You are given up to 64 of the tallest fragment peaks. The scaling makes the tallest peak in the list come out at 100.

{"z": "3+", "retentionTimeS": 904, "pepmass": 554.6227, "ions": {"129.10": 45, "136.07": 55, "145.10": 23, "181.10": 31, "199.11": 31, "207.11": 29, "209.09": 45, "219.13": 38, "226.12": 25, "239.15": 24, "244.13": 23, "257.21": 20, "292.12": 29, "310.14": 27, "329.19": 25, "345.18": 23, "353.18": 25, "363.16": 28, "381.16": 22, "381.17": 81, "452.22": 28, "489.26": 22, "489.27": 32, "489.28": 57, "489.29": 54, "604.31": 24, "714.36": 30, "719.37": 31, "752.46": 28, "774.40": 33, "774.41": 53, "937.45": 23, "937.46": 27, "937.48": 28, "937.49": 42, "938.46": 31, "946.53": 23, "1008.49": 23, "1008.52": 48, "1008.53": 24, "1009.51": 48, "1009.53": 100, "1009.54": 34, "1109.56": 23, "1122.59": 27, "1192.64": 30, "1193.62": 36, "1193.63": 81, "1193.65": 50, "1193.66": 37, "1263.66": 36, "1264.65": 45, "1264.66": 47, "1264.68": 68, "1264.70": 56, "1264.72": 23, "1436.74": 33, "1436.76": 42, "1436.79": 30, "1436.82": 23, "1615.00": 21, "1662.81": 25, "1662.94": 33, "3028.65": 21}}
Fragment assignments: 181.10 [y3(2+)], 489.28 [y4], 604.31 [y5], 774.41 [y7], 937.48 [y8], 1008.52 [y9], 1192.64 [y11], 1263.66 [y12], 209.09 [b2-18], 310.14 [b3-18], 381.17 [b4-18], 452.22 [b5-18], 199.11 [a2], 226.12 [TAA-18 internal], 244.13 [TAA internal], 136.07 [imm(Y)], 1264.66 [y12 M+1]
Call: EPTAAAIAYGLDKREG
Estimated confidence: almost certain, 99%
Mods: none
Chemical formula: C72H116N20O25
Monoisotopic mass: 1660.8420 Da
Precursor mass error: +2.5 ppm
Intensity explained: 29%
Source protein: Endoplasmic reticulum chaperone BiP (HSPA5, P11021)
Position in protein: 201-216
Taxon: Homo sapiens
Observed mass: 1660.846 Da

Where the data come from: Material from Homo sapiens was analysed. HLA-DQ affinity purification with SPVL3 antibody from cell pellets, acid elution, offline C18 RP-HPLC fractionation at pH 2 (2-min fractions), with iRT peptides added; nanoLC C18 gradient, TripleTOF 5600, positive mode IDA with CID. Sample details: run type: fraction series; strain: IHW09090; material: HLA-homozygous B lymphoblastoid cells; medium: RPMI with 15% fetal bovine serum and sodium pyruvate; extract: HLA-DQ-bound peptides (SPVL3 antibody affinity eluate); fraction: RP-HPLC fraction 21. Take into account that no protease digestion was applied to these peptides. What were the spectra measured on? TripleTOF 5600.